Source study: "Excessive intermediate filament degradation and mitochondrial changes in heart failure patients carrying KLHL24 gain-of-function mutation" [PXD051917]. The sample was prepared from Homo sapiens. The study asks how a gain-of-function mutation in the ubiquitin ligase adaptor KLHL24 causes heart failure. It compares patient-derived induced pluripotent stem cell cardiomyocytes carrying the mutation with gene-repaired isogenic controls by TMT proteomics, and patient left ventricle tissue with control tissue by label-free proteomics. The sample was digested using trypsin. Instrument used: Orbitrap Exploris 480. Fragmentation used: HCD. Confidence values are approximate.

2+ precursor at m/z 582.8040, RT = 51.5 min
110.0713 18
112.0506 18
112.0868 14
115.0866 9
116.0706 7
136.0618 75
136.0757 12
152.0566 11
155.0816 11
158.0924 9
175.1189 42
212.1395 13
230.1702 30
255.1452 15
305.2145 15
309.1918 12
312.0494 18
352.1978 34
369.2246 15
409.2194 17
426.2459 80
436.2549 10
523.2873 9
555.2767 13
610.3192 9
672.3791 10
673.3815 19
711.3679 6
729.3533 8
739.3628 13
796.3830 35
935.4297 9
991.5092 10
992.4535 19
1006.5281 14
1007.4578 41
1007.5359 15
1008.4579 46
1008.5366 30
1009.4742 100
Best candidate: [+304.2071]-MSSEGPPR, very high
Mods: a TMTpro tag on the N-terminus | Theoretical neutral mass: 1163.5929 Da | Bond coverage: 6 of 7 | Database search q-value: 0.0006 | From protein: Ataxin-2 (ATXN2, Q99700) | Position in protein: 615-622 | Organism: Homo sapiens | Residues whose order the peaks leave open: none
Fragment ions:
110.0713 18 n/a
112.0506 18 n/a
112.0868 14 immonium R-NH3
115.0866 9 n/a
116.0706 7 n/a
136.0618 75 n/a
136.0757 12 n/a
152.0566 11 n/a
155.0816 11 n/a
158.0924 9 y1-NH3
175.1189 42 y1
212.1395 13 n/a
230.1702 30 n/a
255.1452 15 y2-NH3
305.2145 15 whole tag
309.1918 12 n/a
312.0494 18 n/a
352.1978 34 y3-NH3
369.2246 15 y3
409.2194 17 y4-NH3
426.2459 80 y4
436.2549 10 b1
523.2873 9 b2
555.2767 13 n/a
610.3192 9 b3
672.3791 10 n/a
673.3815 19 n/a
711.3679 6 a4
729.3533 8 y7
739.3628 13 b4
796.3830 35 b5
935.4297 9 n/a
991.5092 10 n/a
992.4535 19 n/a
1006.5281 14 n/a
1007.4578 41 n/a
1007.5359 15 n/a
1008.4579 46 n/a
1008.5366 30 n/a
1009.4742 100 n/a